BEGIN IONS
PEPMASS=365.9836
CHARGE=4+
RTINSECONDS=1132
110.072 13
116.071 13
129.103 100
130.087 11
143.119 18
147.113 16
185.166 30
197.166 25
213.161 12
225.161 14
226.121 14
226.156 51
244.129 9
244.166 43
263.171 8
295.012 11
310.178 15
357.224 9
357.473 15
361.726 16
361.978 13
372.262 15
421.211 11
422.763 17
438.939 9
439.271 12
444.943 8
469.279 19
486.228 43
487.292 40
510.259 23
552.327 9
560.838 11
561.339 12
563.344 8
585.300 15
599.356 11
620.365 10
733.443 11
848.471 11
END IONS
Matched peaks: 147.11 [y1+ +K], 244.17 [y2+ +P], 372.26 [y3+ +K], 487.29 [y4+ +D], 560.84 [y10++], 444.94 [y12+++ +IV], 438.94 [b12+++], 129.10 [y1-H2O+], 130.09 [y1-NH3+], 226.16 [y2-H2O+], 469.28 [y4-H2O+], 552.33 [y10-NH3++], 225.16 [b2-NH3+], 422.76 [b8-NH3++], 361.73 [precursor-NH3++++], 110.07 [imm. H], 361.98 [precursor-NH3++++ 13C], 439.27 [b12+++ 13C], 561.34 [y10++ 13C]
Proposed peptide: KIVIRGHGLDKPK [99%]
Modifications: none
Molecular formula: C66H117N21O16
Theoretical neutral mass: 1459.8987 Da
Error: +4.5 ppm
Cleavages seen: 6 of 12
Protein: FK506-binding protein-like (FKBPL, Q9UIM3)
Neutral mass: 1459.905 Da

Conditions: The sample comes from Homo sapiens. Enzymatic digestion was performed using trypsin. Fragment ions were generated by HCD.